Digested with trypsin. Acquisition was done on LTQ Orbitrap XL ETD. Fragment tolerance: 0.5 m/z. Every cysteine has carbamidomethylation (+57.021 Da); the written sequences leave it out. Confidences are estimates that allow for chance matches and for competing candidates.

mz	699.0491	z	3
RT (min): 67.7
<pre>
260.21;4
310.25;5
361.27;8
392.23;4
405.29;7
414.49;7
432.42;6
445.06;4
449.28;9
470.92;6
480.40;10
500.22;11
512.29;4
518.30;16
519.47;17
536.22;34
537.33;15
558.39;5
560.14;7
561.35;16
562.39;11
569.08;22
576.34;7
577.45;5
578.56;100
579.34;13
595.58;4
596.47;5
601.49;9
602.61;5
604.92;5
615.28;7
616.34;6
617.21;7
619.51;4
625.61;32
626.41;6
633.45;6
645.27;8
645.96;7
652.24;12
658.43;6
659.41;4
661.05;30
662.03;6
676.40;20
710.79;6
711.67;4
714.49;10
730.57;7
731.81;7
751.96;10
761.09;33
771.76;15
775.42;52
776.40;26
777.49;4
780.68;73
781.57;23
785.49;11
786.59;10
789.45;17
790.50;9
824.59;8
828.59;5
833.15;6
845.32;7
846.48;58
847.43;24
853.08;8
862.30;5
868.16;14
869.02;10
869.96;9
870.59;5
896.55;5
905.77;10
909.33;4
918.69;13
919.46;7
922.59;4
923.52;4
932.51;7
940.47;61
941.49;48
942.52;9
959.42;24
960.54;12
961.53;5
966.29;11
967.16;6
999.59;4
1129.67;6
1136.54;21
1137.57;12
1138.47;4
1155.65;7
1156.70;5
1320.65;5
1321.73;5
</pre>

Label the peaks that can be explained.
260.21 -> y2, 361.27 -> y3, 432.42 -> y4, 561.35 -> y5, 676.40 -> y6, 775.42 -> y7, 846.48 -> y8, 959.42 -> y9, 480.40 -> y9++, 1155.65 -> y11, 578.56 -> y11++, 780.68 -> y15++, 536.22 -> b5, 940.47 -> b9, 519.47 -> b10++, 1136.54 -> b11, 569.08 -> b11++, 625.61 -> b12++, 1320.65 -> b13, 661.05 -> b13++, 868.16 -> b17++, 918.69 -> b18++, 658.43 -> y6-H2O, 518.30 -> b5-H2O, 615.28 -> b6-H2O, 537.33 -> b5 M+1, 776.40 -> y7 M+1, 847.43 -> y8 M+1, 960.54 -> y9 M+1, 1137.57 -> b11 M+1, 1156.70 -> y11 M+1, 1321.73 -> b13 M+1

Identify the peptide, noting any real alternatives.
FGTTEPPPLPVLAVDEATLK (prob. 0.99)

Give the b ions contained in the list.
b5, b9, b10, b11, b12, b13, b17 and b18.

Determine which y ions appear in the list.
y2, y3, y4, y5, y6, y7, y8, y9, y11 and y15.

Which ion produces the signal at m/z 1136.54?
The peak at m/z 1136.54 comes from b11, that is, the first 11 residues (FGTTEPPPLPV), charge 1+.

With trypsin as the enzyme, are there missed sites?
Missed cleavages: none.